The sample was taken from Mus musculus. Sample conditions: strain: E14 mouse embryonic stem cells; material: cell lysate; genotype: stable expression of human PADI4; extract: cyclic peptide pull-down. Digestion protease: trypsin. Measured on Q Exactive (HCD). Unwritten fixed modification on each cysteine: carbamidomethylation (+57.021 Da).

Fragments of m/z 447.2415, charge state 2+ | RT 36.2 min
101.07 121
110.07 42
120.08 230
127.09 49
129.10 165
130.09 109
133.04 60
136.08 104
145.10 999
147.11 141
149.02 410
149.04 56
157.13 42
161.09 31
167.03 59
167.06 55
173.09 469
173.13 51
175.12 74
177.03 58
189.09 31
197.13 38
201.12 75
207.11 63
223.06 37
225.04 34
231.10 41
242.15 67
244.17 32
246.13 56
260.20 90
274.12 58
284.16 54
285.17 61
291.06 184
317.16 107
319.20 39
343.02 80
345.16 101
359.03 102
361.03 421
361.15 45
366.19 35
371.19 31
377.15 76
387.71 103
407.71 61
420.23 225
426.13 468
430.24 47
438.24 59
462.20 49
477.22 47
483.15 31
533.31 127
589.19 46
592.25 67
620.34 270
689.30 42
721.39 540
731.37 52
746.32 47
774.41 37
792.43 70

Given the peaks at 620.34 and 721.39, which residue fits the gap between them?
The match is threonine (T): gap 101.05, residue mass 101.05.

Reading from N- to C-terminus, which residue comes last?
K (lysine).

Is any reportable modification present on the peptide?
Nope.

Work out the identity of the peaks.
147.11: y1 +K
260.20: y2 +L
420.23: y3 +C
533.31: y4 +L
620.34: y5 +S
721.39: y6 +T
792.43: y7 +A
173.09: b2 +TA
129.10: y1-H2O
130.09: y1-NH3
774.41: y7-H2O
387.71: y7-H2O 2+
145.10: a2
438.24: precursor-H2O 2+
161.09: internal-TS-CO
173.13: internal-SL-CO
189.09: internal-TS
201.12: internal-SL
361.15: internal-SLC
462.20: internal-TSLC
133.04: Imm-C(cam)

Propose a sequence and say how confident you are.
TATSLCLK
ID confidence: 99%
Other contenders: none in contention

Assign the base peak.
The identity of the m/z 145.10 peak is a2: the first 2 residues (TA), charge 1+, minus CO.